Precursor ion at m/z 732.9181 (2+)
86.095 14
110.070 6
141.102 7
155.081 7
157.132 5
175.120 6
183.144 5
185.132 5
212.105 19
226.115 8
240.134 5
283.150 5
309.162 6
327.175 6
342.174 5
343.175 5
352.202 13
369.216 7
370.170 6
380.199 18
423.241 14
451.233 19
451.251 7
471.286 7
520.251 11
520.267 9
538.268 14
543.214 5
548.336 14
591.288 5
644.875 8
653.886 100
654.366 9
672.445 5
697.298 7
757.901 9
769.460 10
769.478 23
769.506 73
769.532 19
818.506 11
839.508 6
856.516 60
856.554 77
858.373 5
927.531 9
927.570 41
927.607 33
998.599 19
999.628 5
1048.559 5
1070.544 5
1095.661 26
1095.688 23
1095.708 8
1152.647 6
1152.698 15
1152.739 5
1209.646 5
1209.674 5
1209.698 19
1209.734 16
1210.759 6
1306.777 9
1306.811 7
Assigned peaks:
- 86.095: L/I immonium
- 155.081: PG internal
- 175.120: y1
- 212.105: PGG internal
- 240.134: PAA internal
- 369.216: PSAL internal
- 370.170: b5
- 380.199: PGGPA internal
- 451.233: PGGPAA internal
- 520.251: b7-H2O
- 538.268: b7
- 548.336: y11(2+)
- 591.288: b8-H2O
- 644.875: y14-H2O(2+)
- 653.886: y14(2+)
- 672.445: y6
- 769.506: y7
- 839.508: y8-NH3
- 856.516: y8
- 927.570: y9
- 998.599: y10
- 1095.661: y11
- 1152.698: y12
- 1209.698: y13
- 1306.777: y14
Proposed sequence: SAPGGPAASPSALLLR
Certainty: high
Alternatives: none
PTMs: none
Calculated monoisotopic mass: 1463.8096 Da
Precursor mass error: +8.2 ppm
Explained intensity: 55%
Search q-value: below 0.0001
Protein's organism: Homo sapiens
Observed mass: 1463.822 Da
Order taken from the database: S1-A2, S11-L15

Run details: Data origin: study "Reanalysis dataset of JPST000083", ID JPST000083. In terms of species, the sample is from Homo sapiens. Sample conditions: strain: 414C2 induced pluripotent stem cell line; material: cells. Proteins were subjected to digestion with trypsin. The instrument used was TripleTOF 5600.